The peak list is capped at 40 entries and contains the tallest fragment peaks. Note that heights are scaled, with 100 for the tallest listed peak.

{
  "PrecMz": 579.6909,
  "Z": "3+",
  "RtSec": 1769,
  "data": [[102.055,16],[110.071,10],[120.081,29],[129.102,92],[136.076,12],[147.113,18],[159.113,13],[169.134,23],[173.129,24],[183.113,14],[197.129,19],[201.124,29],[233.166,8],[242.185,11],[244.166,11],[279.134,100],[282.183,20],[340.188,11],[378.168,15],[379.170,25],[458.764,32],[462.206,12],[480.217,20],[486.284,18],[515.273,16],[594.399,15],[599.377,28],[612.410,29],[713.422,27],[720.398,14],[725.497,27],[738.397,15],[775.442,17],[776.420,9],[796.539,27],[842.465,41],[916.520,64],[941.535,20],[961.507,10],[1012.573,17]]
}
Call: KVIIGTIAVENPEIIK, probability 90%
Molecular formula: C80H141N19O23 | Mass error: +3.5 ppm | Share of listed intensity explained: 40% | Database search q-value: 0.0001 | Protein: 1-(5-phosphoribosyl)-5-[(5-phosphoribosylamino)methylideneamino] imidazole-4-carboxamide isomerase (hisA, P62357) | Residues: 99-114 | Measured neutral mass: 1736.051 Da
Assignments: imm(E) (102.06) | y1-H2O+ (129.10) | y1+ (147.11) | y2-H2O+ (242.19) | internal-PEI (340.19) | b6-H2O+ (594.40) | y5+ (599.38) | b6+ (612.41) | y6+ (713.42) | b7+ (725.50) | b8+ (796.54) | y7+ (842.47) | y8+ (941.54) | y9+ (1012.57)

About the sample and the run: The study's record names Nitratidesulfovibrio vulgaris str. Hildenborough and Methanococcus maripaludis S2. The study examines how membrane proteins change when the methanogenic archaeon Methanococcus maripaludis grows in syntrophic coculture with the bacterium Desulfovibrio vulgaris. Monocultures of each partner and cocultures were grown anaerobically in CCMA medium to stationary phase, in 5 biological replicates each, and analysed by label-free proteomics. Conditions of this sample: treatment: monoculture; material: whole cells; medium: CCMA medium, anaerobic, 37 °C; time: stationary phase. The digestion used trypsin. Data were collected with HCD fragmentation on Orbitrap Exploris 480.